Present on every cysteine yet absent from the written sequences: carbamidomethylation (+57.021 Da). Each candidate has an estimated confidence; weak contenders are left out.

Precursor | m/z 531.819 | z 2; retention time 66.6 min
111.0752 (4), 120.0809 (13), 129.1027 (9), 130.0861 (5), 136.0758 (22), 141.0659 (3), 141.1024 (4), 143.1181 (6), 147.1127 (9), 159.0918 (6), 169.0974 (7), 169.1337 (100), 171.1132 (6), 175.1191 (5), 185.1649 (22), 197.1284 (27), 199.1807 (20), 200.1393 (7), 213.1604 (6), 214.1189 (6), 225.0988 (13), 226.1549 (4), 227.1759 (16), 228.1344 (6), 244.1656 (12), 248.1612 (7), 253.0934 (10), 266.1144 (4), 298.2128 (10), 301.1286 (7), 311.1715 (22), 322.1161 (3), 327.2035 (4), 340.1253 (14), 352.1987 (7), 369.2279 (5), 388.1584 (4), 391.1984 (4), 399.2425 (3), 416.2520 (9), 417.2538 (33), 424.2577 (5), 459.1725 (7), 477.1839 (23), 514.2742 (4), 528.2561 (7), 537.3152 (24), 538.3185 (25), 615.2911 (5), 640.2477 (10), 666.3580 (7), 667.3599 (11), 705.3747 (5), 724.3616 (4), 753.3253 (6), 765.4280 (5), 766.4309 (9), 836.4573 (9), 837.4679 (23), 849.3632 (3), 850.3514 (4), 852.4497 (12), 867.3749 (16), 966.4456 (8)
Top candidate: LLAVEPAPPR [99%]
Mods: none
Chemical formula: C49H83N13O13
Calculated monoisotopic mass: 1061.6233 Da
Share of listed intensity explained: 15%
Protein: Methenyltetrahydrofolate synthase domain-containing protein (A0A8R2AK25)
Location: 448-457
Explained peaks:
ion	m/z
y1	175.1191
y3	369.2279
y5	537.3152
y6	666.3580
y7	765.4280
y8	836.4573
b2	227.1759
b3	298.2128
y3-NH3	352.1987
a2	199.1807

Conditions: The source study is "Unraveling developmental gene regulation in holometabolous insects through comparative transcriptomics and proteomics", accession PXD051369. Origin (species): Bombyx mori. Recorded for this sample: material: whole animal; time: egg, freshly laid (white); stage: egg. Cleaved with trypsin. Instrument: Orbitrap Exploris 480; fragmentation: HCD.